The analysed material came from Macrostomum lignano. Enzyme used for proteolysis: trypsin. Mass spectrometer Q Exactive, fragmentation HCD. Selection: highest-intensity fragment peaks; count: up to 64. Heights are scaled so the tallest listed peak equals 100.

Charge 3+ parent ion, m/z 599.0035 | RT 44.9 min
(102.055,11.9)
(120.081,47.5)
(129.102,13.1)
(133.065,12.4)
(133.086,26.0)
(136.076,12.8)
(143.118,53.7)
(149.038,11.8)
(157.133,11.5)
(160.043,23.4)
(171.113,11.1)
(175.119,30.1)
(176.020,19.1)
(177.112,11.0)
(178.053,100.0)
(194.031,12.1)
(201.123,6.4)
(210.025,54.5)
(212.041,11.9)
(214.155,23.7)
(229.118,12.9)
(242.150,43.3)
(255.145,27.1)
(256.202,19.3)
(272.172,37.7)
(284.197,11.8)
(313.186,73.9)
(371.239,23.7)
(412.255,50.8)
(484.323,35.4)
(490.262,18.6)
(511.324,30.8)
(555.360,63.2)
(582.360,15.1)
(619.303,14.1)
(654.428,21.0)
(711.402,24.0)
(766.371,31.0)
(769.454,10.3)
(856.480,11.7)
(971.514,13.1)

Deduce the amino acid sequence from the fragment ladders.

The precursor ion (m/z 599.0035, charge 3+) has a neutral mass of 1793.989 Da.

y series from the C-terminal end, starting value H2O + H+ (19.018):
y1 175.119: +156.101 = R
y2 272.172: +97.053 = P
y3 371.239: +99.067 = V
y4 484.323: +113.084 = L/I
y5 555.360: +71.037 = A
y6 654.428: +99.068 = V
y7 769.454: +115.026 = D
y8 856.480: +87.026 = S
y9 971.514: +115.034 = D
Difference between MH+ and the last y ion: 823.48 = a stretch of undetermined residues

The b series goes from the N-terminus, and its starting value is a proton (1.007):
b1 171.113: +170.106 = L/I with the terminal +57.02
b2 242.150: +71.037 = A
b3 313.186: +71.036 = A
b4 412.255: +99.069 = V
b5 511.324: +99.069 = V
b6 582.360: +71.036 = A
b7 711.402: +129.042 = E

The complement of y 971.514 lies 113.09 from b 711.402: L/I

The matching sequence is [+57.0215]-LAAVVAEIDSDVAIVPR, which has a calculated mass of 1793.989 Da. Note that the steps do not separate L from I.

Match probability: 90%
Ion assignments:
  102.055 Imm-E
  143.118 a_1
  171.113 b_1
  175.119 y_1
  201.123 internal ID-CO
  214.155 a_2
  229.118 internal ID
  242.150 b_2
  255.145 y_2-NH3
  272.172 y_2
  284.197 internal VAI
  313.186 b_3
  371.239 y_3
  412.255 b_4
  484.323 y_4
  511.324 b_5
  555.360 y_5
  582.360 b_6
  654.428 y_6
  711.402 b_7
  769.454 y_7
  856.480 y_8
  971.514 y_9